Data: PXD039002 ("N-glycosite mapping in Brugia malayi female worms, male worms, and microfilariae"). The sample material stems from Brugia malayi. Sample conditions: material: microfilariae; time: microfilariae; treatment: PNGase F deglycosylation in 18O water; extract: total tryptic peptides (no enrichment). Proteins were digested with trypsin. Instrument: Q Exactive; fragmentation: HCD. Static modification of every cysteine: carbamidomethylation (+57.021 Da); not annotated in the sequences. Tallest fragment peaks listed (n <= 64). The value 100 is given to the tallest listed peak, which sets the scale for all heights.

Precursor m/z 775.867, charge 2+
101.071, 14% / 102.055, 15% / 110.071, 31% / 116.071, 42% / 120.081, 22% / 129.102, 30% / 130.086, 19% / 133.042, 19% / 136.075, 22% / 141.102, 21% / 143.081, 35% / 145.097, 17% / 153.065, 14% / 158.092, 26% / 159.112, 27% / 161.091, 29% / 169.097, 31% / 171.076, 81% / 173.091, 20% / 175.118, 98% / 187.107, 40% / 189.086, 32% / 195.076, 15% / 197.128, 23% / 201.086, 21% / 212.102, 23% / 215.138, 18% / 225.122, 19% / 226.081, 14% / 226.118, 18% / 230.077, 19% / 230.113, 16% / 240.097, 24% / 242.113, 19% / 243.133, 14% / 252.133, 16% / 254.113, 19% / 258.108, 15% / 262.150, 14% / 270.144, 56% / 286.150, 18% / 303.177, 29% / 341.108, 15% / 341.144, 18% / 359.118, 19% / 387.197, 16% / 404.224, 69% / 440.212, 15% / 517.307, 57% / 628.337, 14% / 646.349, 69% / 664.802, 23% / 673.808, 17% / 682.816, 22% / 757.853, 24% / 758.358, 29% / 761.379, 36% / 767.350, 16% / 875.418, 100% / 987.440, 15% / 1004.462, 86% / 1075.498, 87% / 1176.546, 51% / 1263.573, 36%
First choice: VSTSTAENDELTQR - 99%
Chemical formula: C61H103N19O28; Calculated mass: 1549.7220 Da; Intensity explained: 73%; Bonds covered: 12 of 13; Source protein: BMA-DID-2, isoform a (bma-did-2, A0A1I9GDM2); Residues: 180-193; Precursor neutral mass: 1549.719 Da; Residues the ladder does not order: V1-S2
Fragment ions:
  175.118 y1
  303.177 y2
  404.224 y3
  517.307 y4
  646.349 y5
  761.379 y6
  875.418 y7
  1004.462 y8
  1075.498 y9
  1176.546 y10
  1263.573 y11
  682.816 y12²⁺
  187.107 b2
  158.092 y1-NH3
  286.150 y2-NH3
  387.197 y3-NH3
  628.337 y5-H2O
  987.440 y8-NH3
  673.808 y12-H2O²⁺
  169.097 b2-H2O
  270.144 b3-H2O
  159.112 a2
  767.350 prec-NH3²⁺
  145.097 int TA-CO
  161.091 int ST-CO
  171.076 int ST-H2O
  173.091 int TA
  189.086 int ST
  197.128 int LT-H2O
  201.086 int AE
  212.102 int TQ-H2O
  215.138 int LT
  225.122 int EL-H2O
  230.077 int ND
  230.113 int TQ
  243.133 int EL
  341.108 int END-H2O
  359.118 int END
  101.071 imm. Q
  102.055 imm. E